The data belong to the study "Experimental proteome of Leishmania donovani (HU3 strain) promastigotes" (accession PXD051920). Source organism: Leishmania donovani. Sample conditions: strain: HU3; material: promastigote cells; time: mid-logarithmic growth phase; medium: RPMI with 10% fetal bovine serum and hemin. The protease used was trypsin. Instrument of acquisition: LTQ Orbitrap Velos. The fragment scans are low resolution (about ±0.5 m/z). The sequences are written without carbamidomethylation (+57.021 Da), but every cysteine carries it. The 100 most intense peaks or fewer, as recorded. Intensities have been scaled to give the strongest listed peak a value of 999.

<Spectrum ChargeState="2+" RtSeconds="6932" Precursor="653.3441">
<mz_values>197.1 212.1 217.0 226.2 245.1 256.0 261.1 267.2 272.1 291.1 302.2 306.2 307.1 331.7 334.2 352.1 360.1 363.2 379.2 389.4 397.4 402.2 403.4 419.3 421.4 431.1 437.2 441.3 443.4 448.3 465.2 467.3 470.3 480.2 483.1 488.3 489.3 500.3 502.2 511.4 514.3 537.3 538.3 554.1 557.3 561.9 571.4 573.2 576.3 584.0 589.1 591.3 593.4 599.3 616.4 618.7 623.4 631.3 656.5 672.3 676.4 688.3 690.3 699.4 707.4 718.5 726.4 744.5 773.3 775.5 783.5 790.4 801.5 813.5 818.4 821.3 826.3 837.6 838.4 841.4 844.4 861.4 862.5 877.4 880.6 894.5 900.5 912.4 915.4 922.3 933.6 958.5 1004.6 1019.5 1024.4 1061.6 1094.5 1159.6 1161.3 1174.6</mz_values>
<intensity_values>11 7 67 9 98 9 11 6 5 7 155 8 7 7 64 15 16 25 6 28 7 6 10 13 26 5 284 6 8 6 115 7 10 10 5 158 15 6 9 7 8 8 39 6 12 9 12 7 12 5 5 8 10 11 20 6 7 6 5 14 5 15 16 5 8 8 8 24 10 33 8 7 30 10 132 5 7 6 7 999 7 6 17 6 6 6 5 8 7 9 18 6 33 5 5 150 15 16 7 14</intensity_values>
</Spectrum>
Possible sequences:
#1 MLGYPQQPPFK: 99%
Modified residues: none
Molecular formula: C62H92N14O15S
Theoretical neutral mass: 1304.6587 Da
Precursor error: +11.4 ppm
Matched intensity: 72%
Source protein: DnaJ domain family protein (CGC20_32150, A0A3S7X139)
Protein positions: 345-355
Observed mass: 1304.674 Da
Fragment matches:
m/z 217.0: a2
m/z 245.1: b2
m/z 302.2: b3
m/z 421.4: y7²⁺
m/z 437.2: a4
m/z 465.2: b4
m/z 488.3: y4
m/z 489.3: y4 13C
m/z 744.5: y6
m/z 801.5: b7-NH3
m/z 818.4: b7
m/z 841.4: y7
m/z 1004.6: y8
m/z 1061.6: y9